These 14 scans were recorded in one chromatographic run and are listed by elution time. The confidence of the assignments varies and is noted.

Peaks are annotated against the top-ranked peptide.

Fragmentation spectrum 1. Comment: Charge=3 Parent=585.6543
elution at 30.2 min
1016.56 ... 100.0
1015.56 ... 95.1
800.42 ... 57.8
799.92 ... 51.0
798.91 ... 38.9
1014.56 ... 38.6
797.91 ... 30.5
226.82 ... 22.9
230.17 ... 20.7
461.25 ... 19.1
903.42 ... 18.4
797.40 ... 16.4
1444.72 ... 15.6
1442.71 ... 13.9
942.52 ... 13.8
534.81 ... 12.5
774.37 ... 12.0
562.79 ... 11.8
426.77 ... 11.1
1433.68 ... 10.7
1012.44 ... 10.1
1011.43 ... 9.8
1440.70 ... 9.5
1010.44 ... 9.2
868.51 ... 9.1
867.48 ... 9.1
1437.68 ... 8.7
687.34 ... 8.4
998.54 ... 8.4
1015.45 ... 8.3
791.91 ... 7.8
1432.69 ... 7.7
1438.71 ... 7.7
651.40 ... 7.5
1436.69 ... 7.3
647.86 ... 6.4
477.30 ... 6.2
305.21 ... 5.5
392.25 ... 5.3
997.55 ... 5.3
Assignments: 461.25 = y4+; 903.42 = y8+; 534.81 = b4++; 774.37 = y7+; 426.77 = b2++; 687.34 = y6+; 647.86 = b6++; 305.21 = tag ion
Possible peptides:
1. (+304.21)-K(+304.21)DESPESQAR - 0.90

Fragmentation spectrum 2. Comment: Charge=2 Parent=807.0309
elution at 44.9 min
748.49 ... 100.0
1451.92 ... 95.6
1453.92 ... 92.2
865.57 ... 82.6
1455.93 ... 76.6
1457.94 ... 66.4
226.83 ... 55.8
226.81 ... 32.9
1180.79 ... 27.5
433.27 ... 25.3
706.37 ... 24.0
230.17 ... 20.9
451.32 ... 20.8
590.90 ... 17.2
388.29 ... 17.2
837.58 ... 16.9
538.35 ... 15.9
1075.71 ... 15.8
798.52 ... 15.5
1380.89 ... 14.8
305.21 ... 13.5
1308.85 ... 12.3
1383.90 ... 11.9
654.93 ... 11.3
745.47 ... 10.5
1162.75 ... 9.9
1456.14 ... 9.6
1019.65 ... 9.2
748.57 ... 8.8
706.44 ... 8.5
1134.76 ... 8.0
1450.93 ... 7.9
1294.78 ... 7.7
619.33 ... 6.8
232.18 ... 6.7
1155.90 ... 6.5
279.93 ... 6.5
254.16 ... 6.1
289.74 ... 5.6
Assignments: 748.49 = y4+; 865.57 = b3+; 1180.79 = y5+; 433.27 = b2+; 451.32 = y1+; 590.90 = y5++; 837.58 = a3+; 798.52 = precursor-NH3++; 305.21 = tag ion; 1162.75 = b6+
Possible peptides:
1. (+304.21)-GAK(+304.21)ISPK(+304.21) - 0.55

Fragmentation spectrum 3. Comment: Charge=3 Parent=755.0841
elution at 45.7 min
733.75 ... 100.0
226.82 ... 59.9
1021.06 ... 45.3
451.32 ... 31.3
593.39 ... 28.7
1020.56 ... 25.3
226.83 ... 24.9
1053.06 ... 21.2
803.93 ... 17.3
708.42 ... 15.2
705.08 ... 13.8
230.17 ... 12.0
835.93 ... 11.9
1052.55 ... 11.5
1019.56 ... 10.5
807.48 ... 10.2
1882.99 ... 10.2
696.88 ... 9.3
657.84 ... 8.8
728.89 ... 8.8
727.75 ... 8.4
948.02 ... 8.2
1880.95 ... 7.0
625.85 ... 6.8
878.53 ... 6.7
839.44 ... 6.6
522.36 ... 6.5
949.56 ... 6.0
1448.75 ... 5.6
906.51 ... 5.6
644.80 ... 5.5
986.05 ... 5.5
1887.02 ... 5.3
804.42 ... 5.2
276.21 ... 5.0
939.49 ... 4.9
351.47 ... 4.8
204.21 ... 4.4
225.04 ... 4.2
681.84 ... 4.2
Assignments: 733.75 = precursor-CH4SO+++; 451.32 = y1+; 593.39 = y3+; 708.42 = y4+; 835.93 = b10++; 807.48 = y5+; 657.84 = b6++; 728.89 = b8++; 878.53 = y6+; 522.36 = y2+; 949.56 = y7+; 906.51 = y12++
Possible peptides:
1. (+304.21)-M(+15.99)EEGK(+304.21)DAAVDAAK(+304.21) - 0.99

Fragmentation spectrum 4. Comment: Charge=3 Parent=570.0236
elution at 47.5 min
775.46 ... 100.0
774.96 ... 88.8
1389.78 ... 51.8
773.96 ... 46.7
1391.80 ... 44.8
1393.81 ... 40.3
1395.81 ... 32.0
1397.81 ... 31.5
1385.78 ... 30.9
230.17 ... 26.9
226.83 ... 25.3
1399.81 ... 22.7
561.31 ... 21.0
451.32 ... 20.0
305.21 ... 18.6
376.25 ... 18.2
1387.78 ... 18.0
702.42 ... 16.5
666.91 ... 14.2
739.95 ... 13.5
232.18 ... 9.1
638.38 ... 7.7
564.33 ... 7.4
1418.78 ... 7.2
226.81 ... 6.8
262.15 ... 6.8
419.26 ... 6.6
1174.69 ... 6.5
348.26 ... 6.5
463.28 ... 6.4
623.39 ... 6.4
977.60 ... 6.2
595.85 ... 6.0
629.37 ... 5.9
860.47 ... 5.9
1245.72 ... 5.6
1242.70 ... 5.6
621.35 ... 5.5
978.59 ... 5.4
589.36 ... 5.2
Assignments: 451.32 = y1+; 305.21 = tag ion; 376.25 = b1+; 666.91 = y7++; 564.33 = b3+; 348.26 = a1+; 463.28 = b2+; 623.39 = y6++; 629.37 = b7++; 621.35 = b4+
Possible peptides:
1. (+304.21)-ASTGFGK(+304.21)K(+304.21) - 0.90

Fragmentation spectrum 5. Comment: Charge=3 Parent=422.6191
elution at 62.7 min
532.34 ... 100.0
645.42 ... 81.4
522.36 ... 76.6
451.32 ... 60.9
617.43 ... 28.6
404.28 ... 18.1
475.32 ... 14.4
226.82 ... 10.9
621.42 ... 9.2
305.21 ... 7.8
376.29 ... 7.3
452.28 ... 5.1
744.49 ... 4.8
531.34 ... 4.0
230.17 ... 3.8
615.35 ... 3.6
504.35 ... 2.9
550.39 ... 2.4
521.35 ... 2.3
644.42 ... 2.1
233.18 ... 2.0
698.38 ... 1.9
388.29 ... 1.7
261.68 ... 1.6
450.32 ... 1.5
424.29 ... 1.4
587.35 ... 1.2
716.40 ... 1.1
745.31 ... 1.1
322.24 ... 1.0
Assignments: 532.34 = b3+; 645.42 = b4+; 522.36 = y2+; 451.32 = y1+; 617.43 = a4+; 404.28 = b1+; 475.32 = b2+; 621.42 = y3+; 305.21 = tag ion; 376.29 = a1+; 744.49 = b5+; 504.35 = a3+; 261.68 = y2++
Possible peptides:
1. (+304.21)-VAGLVAK(+304.21) - 0.99

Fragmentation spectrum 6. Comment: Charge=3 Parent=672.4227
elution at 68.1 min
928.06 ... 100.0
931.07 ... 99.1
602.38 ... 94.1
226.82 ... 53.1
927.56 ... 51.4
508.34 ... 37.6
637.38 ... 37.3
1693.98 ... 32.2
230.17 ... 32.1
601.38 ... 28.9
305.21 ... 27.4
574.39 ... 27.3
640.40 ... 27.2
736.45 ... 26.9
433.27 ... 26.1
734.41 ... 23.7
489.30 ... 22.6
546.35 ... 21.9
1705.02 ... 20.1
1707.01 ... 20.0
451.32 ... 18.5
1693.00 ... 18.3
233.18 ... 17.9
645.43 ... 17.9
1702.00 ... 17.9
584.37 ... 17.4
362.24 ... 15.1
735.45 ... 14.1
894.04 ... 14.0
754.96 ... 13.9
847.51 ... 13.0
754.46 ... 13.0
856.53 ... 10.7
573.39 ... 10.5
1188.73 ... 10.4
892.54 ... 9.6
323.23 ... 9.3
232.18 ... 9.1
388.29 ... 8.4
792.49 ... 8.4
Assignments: 508.34 = y2+; 637.38 = y3+; 305.21 = tag ion; 640.40 = b7++; 736.45 = y4+; 433.27 = b2+; 734.41 = b5+; 546.35 = b3+; 451.32 = y1+; 362.24 = b1+; 735.45 = y8++; 754.96 = b9++ isotope; 847.51 = b6+; 754.46 = b9++
Possible peptides:
1. (+304.21)-GAIGMLK(+304.21)VEGK(+304.21) - 0.99

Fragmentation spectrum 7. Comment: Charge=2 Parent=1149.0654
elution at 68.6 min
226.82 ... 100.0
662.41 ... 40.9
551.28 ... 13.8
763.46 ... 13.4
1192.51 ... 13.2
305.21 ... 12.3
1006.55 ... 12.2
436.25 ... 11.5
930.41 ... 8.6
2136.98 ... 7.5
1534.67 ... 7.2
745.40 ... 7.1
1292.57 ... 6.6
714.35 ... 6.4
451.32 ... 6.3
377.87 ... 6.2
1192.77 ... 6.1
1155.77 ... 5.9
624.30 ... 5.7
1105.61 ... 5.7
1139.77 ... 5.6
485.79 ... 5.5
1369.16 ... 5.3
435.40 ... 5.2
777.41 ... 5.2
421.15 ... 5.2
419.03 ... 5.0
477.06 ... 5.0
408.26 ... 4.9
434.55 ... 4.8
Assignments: 662.41 = y3+; 551.28 = b2+; 763.46 = y4+; 1192.51 = b7+; 305.21 = tag ion; 1006.55 = y7+; 436.25 = b1+; 930.41 = b5+; 1534.67 = b11+; 714.35 = b3+; 451.32 = y1+; 1105.61 = y8+; 408.26 = a1+
Possible peptides:
1. (+304.21)-MDYSEFDVGGETPNK(+304.21) - 0.99

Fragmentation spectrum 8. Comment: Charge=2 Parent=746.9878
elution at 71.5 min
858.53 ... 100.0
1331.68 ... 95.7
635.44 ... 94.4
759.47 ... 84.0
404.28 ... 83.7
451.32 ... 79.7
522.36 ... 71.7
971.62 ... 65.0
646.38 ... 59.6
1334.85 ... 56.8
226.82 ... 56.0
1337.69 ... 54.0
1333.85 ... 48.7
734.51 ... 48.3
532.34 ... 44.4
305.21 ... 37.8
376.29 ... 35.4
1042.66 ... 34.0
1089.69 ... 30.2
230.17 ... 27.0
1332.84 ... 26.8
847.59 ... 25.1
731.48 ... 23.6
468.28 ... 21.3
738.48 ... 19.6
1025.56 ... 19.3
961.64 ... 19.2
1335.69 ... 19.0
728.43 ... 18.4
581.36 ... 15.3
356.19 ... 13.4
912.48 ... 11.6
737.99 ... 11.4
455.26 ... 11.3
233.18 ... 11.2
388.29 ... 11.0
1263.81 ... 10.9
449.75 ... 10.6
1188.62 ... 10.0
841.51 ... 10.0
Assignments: 858.53 = b5+; 635.44 = y3+; 759.47 = b4+; 404.28 = b1+; 451.32 = y1+; 522.36 = y2+; 971.62 = b6+; 646.38 = b3+; 734.51 = y4+; 532.34 = b2+; 305.21 = tag ion; 376.29 = a1+; 1042.66 = b7+; 1089.69 = y7+; 847.59 = y5+; 731.48 = a4+; 738.48 = precursor-NH3++; 961.64 = y6+; 356.19 = internal QNL; 737.99 = precursor-H2O++; 455.26 = internal QNLV; 841.51 = b5-NH3+
Possible peptides:
1. (+304.21)-VQNLVLAK(+304.21) - 0.99

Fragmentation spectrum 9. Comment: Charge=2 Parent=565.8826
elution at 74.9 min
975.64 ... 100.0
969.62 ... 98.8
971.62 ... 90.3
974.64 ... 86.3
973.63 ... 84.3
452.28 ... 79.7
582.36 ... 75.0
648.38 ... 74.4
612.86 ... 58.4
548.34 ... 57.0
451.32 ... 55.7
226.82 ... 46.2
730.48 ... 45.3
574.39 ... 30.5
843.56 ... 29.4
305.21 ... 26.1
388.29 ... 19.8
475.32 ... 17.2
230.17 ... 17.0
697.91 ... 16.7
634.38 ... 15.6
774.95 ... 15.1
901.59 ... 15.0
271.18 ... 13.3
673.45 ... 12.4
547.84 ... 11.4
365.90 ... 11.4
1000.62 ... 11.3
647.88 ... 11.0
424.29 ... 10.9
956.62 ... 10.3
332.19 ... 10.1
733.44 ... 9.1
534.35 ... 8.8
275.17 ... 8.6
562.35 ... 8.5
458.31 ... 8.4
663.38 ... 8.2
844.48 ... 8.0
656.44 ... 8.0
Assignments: 730.48 = b5+; 574.39 = b3+; 843.56 = b6+; 305.21 = tag ion; 475.32 = b2+; 271.18 = y2-NH3+; 673.45 = b4+; 458.31 = y4+; 656.44 = y6+
Possible peptides:
1. (+304.21)-GIVVGLIR - 0.90

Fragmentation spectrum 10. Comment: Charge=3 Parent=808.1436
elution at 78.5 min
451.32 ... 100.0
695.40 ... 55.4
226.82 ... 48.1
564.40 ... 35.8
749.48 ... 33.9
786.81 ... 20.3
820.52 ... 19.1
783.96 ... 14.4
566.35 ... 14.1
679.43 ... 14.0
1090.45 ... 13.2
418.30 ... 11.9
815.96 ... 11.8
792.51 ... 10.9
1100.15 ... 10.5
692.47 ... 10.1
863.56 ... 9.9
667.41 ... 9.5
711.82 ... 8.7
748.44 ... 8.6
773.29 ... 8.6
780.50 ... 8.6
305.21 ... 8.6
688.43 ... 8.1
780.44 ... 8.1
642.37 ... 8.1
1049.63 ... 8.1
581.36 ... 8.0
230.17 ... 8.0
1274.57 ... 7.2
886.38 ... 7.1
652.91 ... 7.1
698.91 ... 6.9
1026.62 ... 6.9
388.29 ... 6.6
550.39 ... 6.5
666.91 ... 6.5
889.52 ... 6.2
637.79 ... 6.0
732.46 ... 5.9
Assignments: 451.32 = y1+; 786.81 = precursor-CH4SO+++; 566.35 = y2+; 679.43 = y3+; 815.96 = b9++; 792.51 = y4+; 863.56 = y5+; 305.21 = tag ion; 780.44 = b8++; 642.37 = b6++; 698.91 = b7++; 1026.62 = y6+
Possible peptides:
1. (+304.21)-SK(+304.21)PM(+15.99)QSLYALLDK(+304.21) - 0.99

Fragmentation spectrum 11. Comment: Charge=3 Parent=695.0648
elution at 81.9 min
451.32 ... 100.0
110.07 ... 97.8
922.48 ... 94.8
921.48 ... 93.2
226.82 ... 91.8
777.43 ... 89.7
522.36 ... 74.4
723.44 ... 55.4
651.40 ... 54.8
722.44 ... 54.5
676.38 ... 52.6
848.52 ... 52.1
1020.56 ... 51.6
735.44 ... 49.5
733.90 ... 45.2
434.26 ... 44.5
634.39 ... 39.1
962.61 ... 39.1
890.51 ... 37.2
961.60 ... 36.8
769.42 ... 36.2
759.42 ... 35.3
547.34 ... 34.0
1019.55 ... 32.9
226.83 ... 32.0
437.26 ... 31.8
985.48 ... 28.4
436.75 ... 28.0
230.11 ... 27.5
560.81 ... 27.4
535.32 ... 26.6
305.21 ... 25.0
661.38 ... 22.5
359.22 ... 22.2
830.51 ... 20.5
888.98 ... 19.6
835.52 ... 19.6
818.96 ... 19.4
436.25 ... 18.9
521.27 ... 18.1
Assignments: 451.32 = y1+; 777.43 = b4+; 522.36 = y2+; 651.40 = y3+; 722.44 = y4+; 676.38 = b3+; 434.26 = b1+; 890.51 = b5+; 759.42 = b4-H2O+; 547.34 = b2+; 1019.55 = b6+; 305.21 = tag ion; 835.52 = y5+
Possible peptides:
1. (+304.21)-EIETLETQLAEAK(+304.21) - 0.99

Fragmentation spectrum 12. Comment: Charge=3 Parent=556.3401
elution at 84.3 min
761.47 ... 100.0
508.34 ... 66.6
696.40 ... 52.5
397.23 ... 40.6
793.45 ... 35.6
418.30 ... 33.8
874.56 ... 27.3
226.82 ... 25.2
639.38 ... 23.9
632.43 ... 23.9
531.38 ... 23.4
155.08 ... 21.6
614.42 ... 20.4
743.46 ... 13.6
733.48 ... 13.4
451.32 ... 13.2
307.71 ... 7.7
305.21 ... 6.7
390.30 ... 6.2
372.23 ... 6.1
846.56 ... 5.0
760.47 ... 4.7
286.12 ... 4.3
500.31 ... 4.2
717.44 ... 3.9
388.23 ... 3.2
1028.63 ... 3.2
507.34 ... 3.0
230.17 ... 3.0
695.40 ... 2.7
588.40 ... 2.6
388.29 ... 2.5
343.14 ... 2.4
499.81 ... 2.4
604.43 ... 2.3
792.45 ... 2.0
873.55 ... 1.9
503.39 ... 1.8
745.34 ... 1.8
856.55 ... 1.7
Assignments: 761.47 = b4+; 508.34 = y2+; 696.40 = y4+; 397.23 = y5++; 793.45 = y5+; 418.30 = b1+; 874.56 = b5+; 639.38 = y3+; 632.43 = b3+; 531.38 = b2+; 155.08 = internal PG; 614.42 = b3-H2O+; 743.46 = b4-H2O+; 733.48 = a4+; 451.32 = y1+; 305.21 = tag ion; 390.30 = a1+; 846.56 = a5+; 286.12 = internal PGM; 1028.63 = b7+; 343.14 = internal PGMG; 604.43 = a3+; 503.39 = a2+; 856.55 = b5-H2O+
Possible peptides:
1. (+304.21)-LLTELPGMGK(+304.21) - 0.99

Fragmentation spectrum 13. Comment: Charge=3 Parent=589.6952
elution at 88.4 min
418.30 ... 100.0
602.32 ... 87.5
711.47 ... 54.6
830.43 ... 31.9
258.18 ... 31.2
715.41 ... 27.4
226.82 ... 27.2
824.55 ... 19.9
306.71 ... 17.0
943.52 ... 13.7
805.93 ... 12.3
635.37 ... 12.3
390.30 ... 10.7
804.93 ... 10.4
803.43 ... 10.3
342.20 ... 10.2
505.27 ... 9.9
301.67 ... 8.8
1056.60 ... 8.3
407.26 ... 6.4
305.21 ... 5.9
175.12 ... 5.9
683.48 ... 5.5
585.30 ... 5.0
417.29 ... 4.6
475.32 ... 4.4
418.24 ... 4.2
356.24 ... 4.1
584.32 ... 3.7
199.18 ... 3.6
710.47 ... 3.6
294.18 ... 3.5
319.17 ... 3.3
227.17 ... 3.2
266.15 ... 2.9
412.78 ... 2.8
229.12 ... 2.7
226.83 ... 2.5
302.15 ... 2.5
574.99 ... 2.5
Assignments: 418.30 = b1+; 602.32 = y6+; 711.47 = b4+; 830.43 = y8+; 715.41 = y7+; 824.55 = b5+; 943.52 = y9+; 635.37 = internal PPVLID; 390.30 = a1+; 342.20 = internal LID; 505.27 = y5+; 301.67 = y6++; 1056.60 = y10+; 407.26 = internal PPVL; 305.21 = tag ion; 175.12 = y1+; 683.48 = a4+; 585.30 = y6-NH3+; 418.24 = y4+; 584.32 = y6-H2O+; 199.18 = internal LI-CO; 294.18 = internal PPV; 319.17 = y3+; 227.17 = internal LI; 229.12 = internal ID; 302.15 = y3-NH3+
Possible peptides:
1. (+304.21)-IPPVLIDLPSVSGR - 0.99

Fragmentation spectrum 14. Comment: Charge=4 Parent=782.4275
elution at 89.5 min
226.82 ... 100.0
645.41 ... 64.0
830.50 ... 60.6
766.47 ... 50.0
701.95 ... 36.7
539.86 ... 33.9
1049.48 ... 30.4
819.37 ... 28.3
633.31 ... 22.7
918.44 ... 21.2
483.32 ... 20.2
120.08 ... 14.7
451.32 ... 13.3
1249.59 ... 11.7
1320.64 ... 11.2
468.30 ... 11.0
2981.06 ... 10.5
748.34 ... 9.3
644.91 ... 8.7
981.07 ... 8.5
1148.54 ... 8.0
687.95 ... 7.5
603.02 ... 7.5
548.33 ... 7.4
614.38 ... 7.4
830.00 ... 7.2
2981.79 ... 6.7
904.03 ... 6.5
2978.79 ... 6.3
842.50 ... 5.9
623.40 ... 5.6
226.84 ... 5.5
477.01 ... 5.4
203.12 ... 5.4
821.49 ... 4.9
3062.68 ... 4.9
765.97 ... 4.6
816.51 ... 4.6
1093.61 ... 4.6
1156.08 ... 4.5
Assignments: 645.41 = b6++; 830.50 = b9++; 766.47 = b8++; 701.95 = b7++; 539.86 = b4++; 1049.48 = y9+; 819.37 = y7+; 633.31 = y5+; 918.44 = y8+; 483.32 = b3++; 120.08 = immonium F; 1249.59 = y11+; 1320.64 = y12+; 748.34 = y6+; 981.07 = b12-H2O++; 1148.54 = y10+; 904.03 = b10++; 821.49 = b9-H2O++
Possible peptides:
1. (+304.21)-K(+304.21)IDLPNIEQFATVMVADGYTHR - 0.99

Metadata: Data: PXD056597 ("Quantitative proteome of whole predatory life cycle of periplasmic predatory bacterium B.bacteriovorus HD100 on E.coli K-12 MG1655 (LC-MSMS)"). Species: Bdellovibrio bacteriovorus HD100. Experimental condition: strain: HD100 and K-12 MG1655; material: cell pellet; genotype: wild type; medium: Ca/HEPES buffer. The peptides come from proteins digested with trypsin. Spectra were acquired on Orbitrap Fusion Lumos.